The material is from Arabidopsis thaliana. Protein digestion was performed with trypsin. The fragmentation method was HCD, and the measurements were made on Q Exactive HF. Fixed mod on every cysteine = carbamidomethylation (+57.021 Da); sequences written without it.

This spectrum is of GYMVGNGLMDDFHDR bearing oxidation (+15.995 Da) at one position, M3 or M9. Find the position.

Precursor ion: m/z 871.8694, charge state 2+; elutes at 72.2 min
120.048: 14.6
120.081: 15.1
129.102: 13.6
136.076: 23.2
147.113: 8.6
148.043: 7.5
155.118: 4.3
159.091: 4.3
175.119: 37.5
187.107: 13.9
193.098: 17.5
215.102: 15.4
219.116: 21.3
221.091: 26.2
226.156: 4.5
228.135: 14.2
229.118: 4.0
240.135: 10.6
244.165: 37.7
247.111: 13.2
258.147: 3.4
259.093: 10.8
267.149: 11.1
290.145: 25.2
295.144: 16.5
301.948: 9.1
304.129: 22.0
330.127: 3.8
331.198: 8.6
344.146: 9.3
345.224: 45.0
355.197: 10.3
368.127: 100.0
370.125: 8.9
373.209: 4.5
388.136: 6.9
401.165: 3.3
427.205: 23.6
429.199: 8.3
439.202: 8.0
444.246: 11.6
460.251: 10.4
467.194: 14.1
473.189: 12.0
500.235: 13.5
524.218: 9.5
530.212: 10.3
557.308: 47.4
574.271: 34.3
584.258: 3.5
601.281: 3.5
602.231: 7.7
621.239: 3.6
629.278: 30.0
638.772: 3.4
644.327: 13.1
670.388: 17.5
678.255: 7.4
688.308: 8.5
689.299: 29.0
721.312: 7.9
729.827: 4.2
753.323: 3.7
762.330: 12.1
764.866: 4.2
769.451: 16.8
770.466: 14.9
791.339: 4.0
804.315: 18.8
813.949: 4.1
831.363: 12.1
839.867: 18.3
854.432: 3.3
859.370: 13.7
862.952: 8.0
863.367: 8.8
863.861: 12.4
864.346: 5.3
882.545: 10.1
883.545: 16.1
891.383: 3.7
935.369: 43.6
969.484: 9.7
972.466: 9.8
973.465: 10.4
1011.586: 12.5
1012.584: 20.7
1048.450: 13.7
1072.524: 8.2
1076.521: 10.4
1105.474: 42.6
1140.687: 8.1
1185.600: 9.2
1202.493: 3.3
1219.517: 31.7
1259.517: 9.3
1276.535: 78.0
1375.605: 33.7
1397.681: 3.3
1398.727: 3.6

The ions b3 at 368.127, y7 at 935.369 and y11 at 1276.535 fit M3 and not M9. The site turns out to be M3: GYM(ox)VGNGLMDDFHDR.

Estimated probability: 0.99
Fragment annotation:
* 120.081 = F immonium
* 136.076 = Y immonium
* 175.119 = y1
* 193.098 = a2
* 219.116 = int. M(ox)V-28
* 221.091 = b2
* 247.111 = int. M(ox)V
* 290.145 = y2
* 304.129 = b3-64
* 368.127 = b3
* 427.205 = y3
* 439.202 = a4
* 467.194 = b4
* 524.218 = b5
* 574.271 = y4
* 621.239 = b6-17
* 638.772 = y11^2+
* 678.255 = b7-17
* 688.308 = y12^2+
* 689.299 = y5
* 791.339 = b8-17
* 839.867 = p-64^2+
* 935.369 = y7
* 1048.450 = y8
* 1105.474 = y9
* 1202.493 = y10-17
* 1219.517 = y10
* 1259.517 = y11-17
* 1276.535 = y11
* 1375.605 = y12